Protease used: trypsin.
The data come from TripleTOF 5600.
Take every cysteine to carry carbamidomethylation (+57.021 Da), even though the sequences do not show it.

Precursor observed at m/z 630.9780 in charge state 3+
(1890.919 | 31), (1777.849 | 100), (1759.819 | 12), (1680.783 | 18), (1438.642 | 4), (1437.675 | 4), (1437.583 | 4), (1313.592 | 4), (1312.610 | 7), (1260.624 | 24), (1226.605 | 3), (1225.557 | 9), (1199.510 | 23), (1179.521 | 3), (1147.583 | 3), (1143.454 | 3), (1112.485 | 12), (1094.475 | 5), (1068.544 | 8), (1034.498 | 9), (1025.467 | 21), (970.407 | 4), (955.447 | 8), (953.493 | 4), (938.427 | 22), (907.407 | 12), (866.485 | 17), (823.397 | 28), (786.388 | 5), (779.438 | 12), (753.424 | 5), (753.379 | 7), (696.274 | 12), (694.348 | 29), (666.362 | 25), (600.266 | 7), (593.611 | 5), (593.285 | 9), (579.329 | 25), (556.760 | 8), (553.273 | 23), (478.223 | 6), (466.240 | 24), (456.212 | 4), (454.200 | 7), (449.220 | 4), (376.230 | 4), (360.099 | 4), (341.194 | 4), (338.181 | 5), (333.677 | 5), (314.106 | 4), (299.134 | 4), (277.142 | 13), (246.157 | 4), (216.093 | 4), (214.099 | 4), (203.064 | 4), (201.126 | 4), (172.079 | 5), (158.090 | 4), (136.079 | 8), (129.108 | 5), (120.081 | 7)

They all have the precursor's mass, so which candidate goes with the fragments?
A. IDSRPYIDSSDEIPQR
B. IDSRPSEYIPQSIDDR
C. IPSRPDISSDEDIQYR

IPSRPDISSDEDIQYR, option C. Compare the matched b and y ions: 1 for A, 1 for B and 19 for C.

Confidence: 0.99
Peak assignments:
158.090: y1-NH3
201.126: IS internal
333.677: b6(2+)
338.181: y2
341.194: PSR internal
449.220: y3-NH3
466.240: y3
553.273: PSRPD internal
579.329: y4
593.285: y15(3+)
666.362: b6
694.348: y5
779.438: b7
823.397: y6
866.485: b8
938.427: y7
953.493: b9
1025.467: y8
1068.544: b10
1094.475: y9-H2O
1112.485: y9
1225.557: y10
1312.610: b12
1437.675: y12
1680.783: y14
1759.819: y15-H2O
1777.849: y15
1890.919: prec